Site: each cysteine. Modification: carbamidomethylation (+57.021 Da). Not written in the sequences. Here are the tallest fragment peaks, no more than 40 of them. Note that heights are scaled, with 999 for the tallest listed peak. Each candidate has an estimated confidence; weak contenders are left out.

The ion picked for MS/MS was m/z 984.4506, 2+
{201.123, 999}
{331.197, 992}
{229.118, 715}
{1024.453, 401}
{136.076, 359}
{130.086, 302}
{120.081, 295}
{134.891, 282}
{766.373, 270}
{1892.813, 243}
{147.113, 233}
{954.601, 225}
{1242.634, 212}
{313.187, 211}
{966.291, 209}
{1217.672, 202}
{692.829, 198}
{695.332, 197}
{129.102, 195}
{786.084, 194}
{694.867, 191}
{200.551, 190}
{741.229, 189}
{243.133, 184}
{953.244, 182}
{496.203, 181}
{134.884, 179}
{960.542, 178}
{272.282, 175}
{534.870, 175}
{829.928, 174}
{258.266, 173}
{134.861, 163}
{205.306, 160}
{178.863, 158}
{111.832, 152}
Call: DLDNMELIEEAYSNPSK (probable, 90%)
Modified residues: none | Elemental formula: C83H130N20O33S | Monoisotopic mass: 1966.8830 Da | Error: +1.9 ppm | Share of listed intensity explained: 52% | Cleavages seen: 6 of 16 | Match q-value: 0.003 | Stretches of unproven order: D1-L2, D3-I8, Y12-N14, P15-S16
Ions assigned: 129.102: y1-H2O; 130.086: y1-NH3; 136.076: imm Y; 147.113: y1; 201.123: a2; 229.118: b2; 243.133: internal-EL; 313.187: y3-H2O; 331.197: y3; 695.332: y6; 766.373: y7; 1024.453: y9

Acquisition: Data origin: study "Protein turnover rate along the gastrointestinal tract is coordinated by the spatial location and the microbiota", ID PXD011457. Organism(s): Mus musculus. Protease used: trypsin. Dissociation method: HCD.